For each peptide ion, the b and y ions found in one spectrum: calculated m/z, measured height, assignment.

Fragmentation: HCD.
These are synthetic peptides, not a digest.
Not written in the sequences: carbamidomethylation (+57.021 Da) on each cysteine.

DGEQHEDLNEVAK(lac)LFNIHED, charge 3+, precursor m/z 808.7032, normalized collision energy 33
173.056 174 <b2>
400.146 1000 <y3>
513.230 151 <y4>
567.216 186 <b5>
584.231 283 <b10 2+>
627.273 367 <y5>
696.258 260 <b6>
774.342 691 <y6>
811.285 226 <b7>
887.426 425 <y7>
924.369 383 <b8>
1038.412 431 <b9>
1087.542 209 <y8>
1158.579 346 <y9>
1167.455 609 <b10>
1266.523 170 <b11>
1337.560 420 <b12>

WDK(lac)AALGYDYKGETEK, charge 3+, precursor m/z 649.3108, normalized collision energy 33
147.113 494 <y1>
276.155 98 <y2>
302.114 162 <b2>
346.185 103 <y6 2+>
377.203 208 <y3>
427.716 342 <y7 2+>
502.230 263 <b3>
563.267 842 <y5>
566.761 143 <y9 2+>
573.267 109 <b4>
595.272 436 <y10 2+>
628.285 106 <b10 2+>
644.304 202 <b5>
651.814 292 <y11 2+>
687.333 298 <y12 2+>
691.362 383 <y6>
722.851 354 <y13 2+>
822.909 213 <y14 2+>
854.425 441 <y7>
880.423 139 <y15 2+>
969.452 453 <y8>
1132.516 239 <y9>
1189.537 1000 <y10>
1302.621 265 <y11>
1373.658 231 <y12>
1383.658 47 <b11>
1444.695 174 <y13>

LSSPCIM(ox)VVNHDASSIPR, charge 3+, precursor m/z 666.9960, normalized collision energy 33
175.119 401 <y1>
201.123 792 <b2>
272.172 504 <y2>
280.164 78 <y5 2+>
288.155 260 <b3>
385.256 99 <y3>
441.725 353 <y8 2+>
472.288 167 <y4>
498.746 207 <y9 2+>
545.239 127 <b5>
548.281 273 <y10 2+>
559.320 377 <y5>
597.815 174 <y11 2+>
630.357 940 <y6>
671.333 573 <y12 2+>
727.875 443 <y13 2+>
745.384 746 <y7>
882.443 461 <y8>
996.486 1000 <y9>
1095.554 682 <y10>
1194.623 423 <y11>
1341.658 203 <y12>